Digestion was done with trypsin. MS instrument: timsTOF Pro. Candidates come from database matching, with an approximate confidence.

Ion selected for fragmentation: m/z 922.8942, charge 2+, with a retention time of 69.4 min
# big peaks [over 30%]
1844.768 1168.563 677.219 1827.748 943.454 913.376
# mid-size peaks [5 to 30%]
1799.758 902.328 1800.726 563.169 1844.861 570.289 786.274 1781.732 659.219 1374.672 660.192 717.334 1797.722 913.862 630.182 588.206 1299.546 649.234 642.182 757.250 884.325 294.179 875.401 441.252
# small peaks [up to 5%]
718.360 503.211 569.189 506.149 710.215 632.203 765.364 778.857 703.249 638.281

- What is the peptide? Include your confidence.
  C[Carbamidomethyl]ETDGNPQPEFEFFK (99%)

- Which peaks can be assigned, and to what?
    294.179 y2
  441.252 y3
  570.289 y4
  943.454 y7
  1168.563 y9
  506.149 b4
  563.169 b5
  677.219 b6
  902.328 b8
  659.219 b6-H2O
  660.192 b6-NH3
  757.250 b7-NH3
  884.325 b8-H2O
  1844.768 p
  503.211 internal-PEFE

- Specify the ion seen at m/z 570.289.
  mz=570.289; ion=y4; description=the last 4 residues (EFFK), charge 1+

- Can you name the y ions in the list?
  y2, y3, y4, y7 and y9.

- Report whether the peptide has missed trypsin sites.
  Missed sites: 0.